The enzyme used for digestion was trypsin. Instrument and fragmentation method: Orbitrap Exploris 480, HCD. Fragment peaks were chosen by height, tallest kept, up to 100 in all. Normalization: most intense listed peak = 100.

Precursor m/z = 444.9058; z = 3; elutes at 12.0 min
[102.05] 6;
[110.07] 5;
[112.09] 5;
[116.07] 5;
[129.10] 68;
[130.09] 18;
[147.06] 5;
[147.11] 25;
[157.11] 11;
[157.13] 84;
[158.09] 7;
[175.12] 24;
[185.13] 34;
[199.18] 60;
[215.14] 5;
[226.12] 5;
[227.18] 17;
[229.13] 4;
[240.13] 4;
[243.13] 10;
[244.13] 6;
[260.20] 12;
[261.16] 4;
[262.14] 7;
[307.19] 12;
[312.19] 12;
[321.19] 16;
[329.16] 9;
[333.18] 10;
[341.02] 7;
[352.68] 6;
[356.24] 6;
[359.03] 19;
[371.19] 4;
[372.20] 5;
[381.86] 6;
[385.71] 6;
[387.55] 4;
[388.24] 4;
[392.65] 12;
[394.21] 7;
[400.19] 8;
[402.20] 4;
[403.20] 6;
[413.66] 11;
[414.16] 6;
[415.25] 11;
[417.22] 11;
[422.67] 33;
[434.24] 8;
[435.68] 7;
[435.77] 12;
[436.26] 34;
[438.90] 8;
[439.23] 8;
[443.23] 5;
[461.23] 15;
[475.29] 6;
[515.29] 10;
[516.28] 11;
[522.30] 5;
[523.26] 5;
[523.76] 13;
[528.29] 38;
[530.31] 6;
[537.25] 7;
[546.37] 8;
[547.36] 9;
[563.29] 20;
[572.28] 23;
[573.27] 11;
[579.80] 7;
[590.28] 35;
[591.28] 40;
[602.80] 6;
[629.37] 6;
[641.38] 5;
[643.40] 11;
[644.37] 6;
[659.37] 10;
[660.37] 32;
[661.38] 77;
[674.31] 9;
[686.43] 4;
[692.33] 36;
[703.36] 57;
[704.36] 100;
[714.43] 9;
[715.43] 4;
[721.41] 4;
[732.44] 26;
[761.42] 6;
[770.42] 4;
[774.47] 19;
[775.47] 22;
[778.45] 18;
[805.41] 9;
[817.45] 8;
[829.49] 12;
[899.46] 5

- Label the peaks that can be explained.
  147.11  y1
260.20  y2
434.24  y3
563.29  y4
692.33  y5
805.41  y6
387.55  y9^3+
329.16  b3
400.19  b4
528.29  b5
641.38  b6
321.19  b6^2+
770.42  b7
385.71  b7^2+
899.46  b8
537.25  b9^2+
129.10  y1-18
130.09  y1-17
417.22  y3-17
674.31  y5-18
394.21  y6-18^2+
312.19  b6-18^2+
372.20  a4
438.90  precursor-18^3+
439.23  precursor-17^3+
102.05  immonium E
112.09  immonium R-17

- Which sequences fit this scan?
  GDRAKLEEC[Propionamide]LK
Match confidence: high, 90%
Alternative assignments: nothing close